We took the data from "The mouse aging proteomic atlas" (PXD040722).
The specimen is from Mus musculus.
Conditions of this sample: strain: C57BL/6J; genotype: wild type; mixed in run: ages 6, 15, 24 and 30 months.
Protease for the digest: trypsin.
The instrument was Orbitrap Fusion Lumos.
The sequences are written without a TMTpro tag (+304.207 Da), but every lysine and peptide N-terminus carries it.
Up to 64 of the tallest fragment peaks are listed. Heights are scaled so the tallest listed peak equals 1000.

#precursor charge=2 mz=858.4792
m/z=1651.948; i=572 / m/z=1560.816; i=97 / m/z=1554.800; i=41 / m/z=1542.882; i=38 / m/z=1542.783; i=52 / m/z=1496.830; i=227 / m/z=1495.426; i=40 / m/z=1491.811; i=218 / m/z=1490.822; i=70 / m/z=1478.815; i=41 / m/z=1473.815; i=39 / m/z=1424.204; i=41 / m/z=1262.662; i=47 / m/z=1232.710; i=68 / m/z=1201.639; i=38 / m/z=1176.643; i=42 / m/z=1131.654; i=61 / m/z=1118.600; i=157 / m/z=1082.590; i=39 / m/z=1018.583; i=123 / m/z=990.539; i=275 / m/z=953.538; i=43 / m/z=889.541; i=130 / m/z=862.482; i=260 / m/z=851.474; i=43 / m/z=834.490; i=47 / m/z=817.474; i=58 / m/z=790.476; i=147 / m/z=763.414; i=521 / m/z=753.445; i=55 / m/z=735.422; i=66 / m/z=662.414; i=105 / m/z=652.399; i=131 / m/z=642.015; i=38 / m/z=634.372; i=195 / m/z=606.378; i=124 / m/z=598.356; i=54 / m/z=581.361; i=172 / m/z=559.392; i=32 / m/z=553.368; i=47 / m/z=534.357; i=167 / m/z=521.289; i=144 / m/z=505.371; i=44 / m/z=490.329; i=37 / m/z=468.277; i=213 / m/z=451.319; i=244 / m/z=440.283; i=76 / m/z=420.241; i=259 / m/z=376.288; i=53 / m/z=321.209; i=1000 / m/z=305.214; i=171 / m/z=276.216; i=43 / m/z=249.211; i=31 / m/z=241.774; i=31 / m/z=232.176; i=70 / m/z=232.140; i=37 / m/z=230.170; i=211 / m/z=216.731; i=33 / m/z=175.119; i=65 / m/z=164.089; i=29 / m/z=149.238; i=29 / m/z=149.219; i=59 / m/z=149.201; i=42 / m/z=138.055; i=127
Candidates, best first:
  DTIEVQQM(+15.99)K (secure, 99%)
Calculated mass: 1714.9421 Da | Stretches of unproven order: none
Assigned peaks:
* 451.319 = y1
* 598.356 = y2
* 953.538 = y5
* 1082.590 = y6
* 420.241 = b1
* 521.289 = b2
* 634.372 = b3
* 763.414 = b4
* 862.482 = b5
* 990.539 = b6
* 1118.600 = b7
* 534.357 = y2-64
* 662.414 = y3-64
* 790.476 = y4-64
* 889.541 = y5-64
* 1018.583 = y6-64
* 1232.710 = y8-64
* 1201.639 = b8-64
* 606.378 = a3
* 735.422 = a4
* 834.490 = a5
* 305.214 = cleaved tag